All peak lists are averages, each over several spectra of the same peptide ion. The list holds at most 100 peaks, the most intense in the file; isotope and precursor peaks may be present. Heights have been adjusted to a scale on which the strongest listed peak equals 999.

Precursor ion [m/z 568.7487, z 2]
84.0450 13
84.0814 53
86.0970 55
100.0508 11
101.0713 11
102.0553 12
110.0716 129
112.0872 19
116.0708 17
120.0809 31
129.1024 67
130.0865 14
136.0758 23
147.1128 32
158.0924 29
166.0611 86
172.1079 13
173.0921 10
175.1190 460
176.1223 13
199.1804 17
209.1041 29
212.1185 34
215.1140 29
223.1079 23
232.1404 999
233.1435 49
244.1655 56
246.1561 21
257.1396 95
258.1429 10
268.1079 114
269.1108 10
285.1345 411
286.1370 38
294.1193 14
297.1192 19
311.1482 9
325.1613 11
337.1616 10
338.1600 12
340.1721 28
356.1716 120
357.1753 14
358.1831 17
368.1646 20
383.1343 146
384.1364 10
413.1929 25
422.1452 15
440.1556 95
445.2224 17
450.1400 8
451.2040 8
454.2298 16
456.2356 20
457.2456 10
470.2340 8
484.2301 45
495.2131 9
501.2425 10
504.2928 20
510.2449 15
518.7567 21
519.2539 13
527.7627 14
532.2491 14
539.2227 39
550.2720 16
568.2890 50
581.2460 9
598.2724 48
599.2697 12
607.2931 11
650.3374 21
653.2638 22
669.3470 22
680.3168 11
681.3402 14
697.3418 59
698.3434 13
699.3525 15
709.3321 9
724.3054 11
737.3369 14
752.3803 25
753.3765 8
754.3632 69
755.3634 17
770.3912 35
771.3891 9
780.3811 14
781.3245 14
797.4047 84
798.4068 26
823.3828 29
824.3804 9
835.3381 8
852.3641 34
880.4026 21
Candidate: FHAGANVGC(triox)GR (almost certain, 99%)
Modified residues: trioxidation on C9 | Backbone bonds with an ion: 10 of 10 | Species: Escherichia coli
Fragment assignments: 175.1190 [y1 +R], 232.1404 [y2 +G], 383.1343 [y3 +C(triox)], 440.1556 [y4 +G], 539.2227 [y5 +V], 653.2638 [y6 +N], 724.3054 [y7 +A], 781.3245 [y8 +G], 852.3641 [y9 +A], 495.2131 [y10²⁺ +H], 285.1345 [b2 +FH], 356.1716 [b3 +A], 413.1929 [b4 +G], 484.2301 [b5 +A], 598.2724 [b6 +N], 697.3418 [b7 +V], 754.3632 [b8 +G], 158.0924 [y1-NH3], 215.1140 [y2-NH3], 422.1452 [y4-H2O], 835.3381 [y9-NH3], 338.1600 [b3-H2O], 581.2460 [b6-NH3], 680.3168 [b7-NH3], 340.1721 [b7-H2O²⁺], 737.3369 [b8-NH3], 257.1396 [a2], 456.2356 [a5], 669.3470 [a7], 209.1041 [int. HA], 337.1616 [int. HAGA], 110.0716 [Imm-H], 112.0872 [Imm-R-NH3], 120.0809 [Imm-F], 176.1223 [y1 13C], 233.1435 [y2 13C], 258.1429 [a2 13C], 286.1370 [b2 13C], 357.1753 [b3 13C], 384.1364 [y3 13C], 457.2456 [a5 13C], 599.2697 [b6 13C], 698.3434 [b7 13C], 755.3634 [b8 13C]

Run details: This sample is of Escherichia coli origin. Note that fragmentation was by HCD.